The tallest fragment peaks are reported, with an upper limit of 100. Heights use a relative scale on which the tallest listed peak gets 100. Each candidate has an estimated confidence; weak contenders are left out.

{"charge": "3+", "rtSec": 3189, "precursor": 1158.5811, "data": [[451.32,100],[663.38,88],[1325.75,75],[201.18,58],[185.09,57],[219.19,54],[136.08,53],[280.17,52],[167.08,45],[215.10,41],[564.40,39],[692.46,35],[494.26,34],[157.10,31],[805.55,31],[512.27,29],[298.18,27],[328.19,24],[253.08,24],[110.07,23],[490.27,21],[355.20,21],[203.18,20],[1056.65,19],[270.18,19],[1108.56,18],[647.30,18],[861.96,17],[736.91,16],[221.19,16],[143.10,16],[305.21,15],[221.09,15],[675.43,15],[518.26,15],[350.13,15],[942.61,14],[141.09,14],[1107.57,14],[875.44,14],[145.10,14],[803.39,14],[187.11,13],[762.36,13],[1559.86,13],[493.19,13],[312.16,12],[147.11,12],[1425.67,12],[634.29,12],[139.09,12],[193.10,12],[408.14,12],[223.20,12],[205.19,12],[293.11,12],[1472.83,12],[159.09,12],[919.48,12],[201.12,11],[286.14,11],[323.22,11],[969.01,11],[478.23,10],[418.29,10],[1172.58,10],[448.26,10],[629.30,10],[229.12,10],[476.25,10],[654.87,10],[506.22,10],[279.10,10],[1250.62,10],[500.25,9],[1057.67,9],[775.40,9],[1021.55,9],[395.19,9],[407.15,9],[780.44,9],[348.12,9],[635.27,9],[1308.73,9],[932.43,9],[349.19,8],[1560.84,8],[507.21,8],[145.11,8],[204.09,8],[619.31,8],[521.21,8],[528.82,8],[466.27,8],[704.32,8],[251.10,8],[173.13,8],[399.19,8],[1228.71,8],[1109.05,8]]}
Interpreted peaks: 451.32 (y1 +K(+304.21)) | 564.40 (y2 +I) | 692.46 (y3 +Q) | 805.55 (y4 +L) | 942.61 (y5 +H) | 1056.65 (y6 +N) | 528.82 (y6^2+) | 1228.71 (y8 +GD) | 1325.75 (y9 +P) | 663.38 (y9^2+) | 1472.83 (y10 +F) | 736.91 (y10^2+) | 1559.86 (y11 +S) | 780.44 (y11^2+) | 861.96 (y12^2+ +Y) | 919.48 (y13^2+ +D) | 969.01 (y14^2+ +V) | 1172.58 (y17^2+ +EYD) | 1250.62 (y19^2+ +GV) | 215.10 (b2 +VD) | 328.19 (b3 +I) | 512.27 (b5 +PS) | 675.43 (y3-NH3) | 1308.73 (y9-NH3) | 654.87 (y9-NH3^2+) | 494.26 (b5-H2O) | 187.11 (a2) | 157.10 (int GV) | 167.08 (int PS-H2O) | 173.13 (int SI-CO) | 185.09 (int PS) | 193.10 (int GY-CO) | 201.12 (int SI) | 221.09 (int GY) | 229.12 (int DI) | 251.10 (int YS) | 279.10 (int YD) | 280.17 (int IPS-H2O) | 286.14 (int EGV) | 293.11 (int YE) | 298.18 (int IPS) | 350.13 (int GYE) | 355.20 (int PSIG) | 408.14 (int EYD) | 493.19 (int YDVD) | 507.21 (int VEYD) | 518.26 (int PSIGY) | 521.21 (int PGDNH) | 634.29 (int PGDNHL) | 647.30 (int PSIGYE) | 110.07 (immonium H) | 136.08 (immonium Y)
Best match: VDIPSIGYEGVEYDVDYSFPGDNHLQIK(+304.21)
Match probability: 99%
PTMs: an iTRAQ 8-plex tag on K28
Elemental formula: C151[13C]7H233N36[15N]O51
Theoretical neutral mass: 3472.6981 Da
Intensity explained: 65%
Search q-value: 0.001

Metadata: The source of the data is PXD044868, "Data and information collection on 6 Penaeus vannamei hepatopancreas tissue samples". The specimen is from Penaeus vannamei. The proteins were cleaved with trypsin. Acquisition was done on Q Exactive HF.